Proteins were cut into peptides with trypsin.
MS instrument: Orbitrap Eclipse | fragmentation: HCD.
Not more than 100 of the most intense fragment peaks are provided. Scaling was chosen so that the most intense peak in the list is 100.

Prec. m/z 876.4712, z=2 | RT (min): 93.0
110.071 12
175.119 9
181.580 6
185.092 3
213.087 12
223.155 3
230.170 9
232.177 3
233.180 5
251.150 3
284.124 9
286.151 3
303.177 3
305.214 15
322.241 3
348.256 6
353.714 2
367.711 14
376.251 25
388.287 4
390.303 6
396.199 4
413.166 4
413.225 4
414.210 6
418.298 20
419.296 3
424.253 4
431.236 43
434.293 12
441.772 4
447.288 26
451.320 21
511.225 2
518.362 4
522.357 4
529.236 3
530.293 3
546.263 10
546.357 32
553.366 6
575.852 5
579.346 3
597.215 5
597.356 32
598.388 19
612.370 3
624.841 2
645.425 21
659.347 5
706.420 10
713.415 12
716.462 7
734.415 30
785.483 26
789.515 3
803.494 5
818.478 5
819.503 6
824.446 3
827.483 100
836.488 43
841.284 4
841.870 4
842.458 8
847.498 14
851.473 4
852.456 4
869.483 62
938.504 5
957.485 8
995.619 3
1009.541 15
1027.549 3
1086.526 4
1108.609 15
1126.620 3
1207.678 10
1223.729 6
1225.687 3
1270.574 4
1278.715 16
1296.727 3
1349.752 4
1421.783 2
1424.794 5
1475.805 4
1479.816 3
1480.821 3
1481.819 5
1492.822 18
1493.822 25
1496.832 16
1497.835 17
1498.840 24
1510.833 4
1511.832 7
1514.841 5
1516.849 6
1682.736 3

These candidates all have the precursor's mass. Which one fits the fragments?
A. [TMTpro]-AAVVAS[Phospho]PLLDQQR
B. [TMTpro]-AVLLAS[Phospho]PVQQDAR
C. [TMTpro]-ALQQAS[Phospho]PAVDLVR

It is A, [TMTpro]-AAVVAS[Phospho]PLLDQQR. In terms of matched b and y ions, the counts are 11 for A, 2 for B and 2 for C.

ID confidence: very strong
Peaks accounted for: 175.12 -> y1, 303.18 -> y2, 431.24 -> y3, 546.26 -> y4, 659.35 -> y5, 869.48 -> y7, 376.25 -> b1, 447.29 -> b2, 546.36 -> b3, 645.43 -> b4, 716.46 -> b5, 286.15 -> y2-NH3, 413.23 -> y3-H2O, 414.21 -> y3-NH3, 529.24 -> y4-NH3, 851.47 -> y7-H2O, 852.46 -> y7-NH3, 938.50 -> y8-H3PO4, 1009.54 -> y9-H3PO4, 1108.61 -> y10-H3PO4, 1207.68 -> y11-H3PO4, 1278.72 -> y12-H3PO4, 785.48 -> b6-H3PO4, 995.62 -> b8-H3PO4, 1223.73 -> b10-H3PO4, 348.26 -> a1, 419.30 -> a2, 518.36 -> a3, 827.48 -> precursor-H3PO4++, 305.21 -> cleaved tag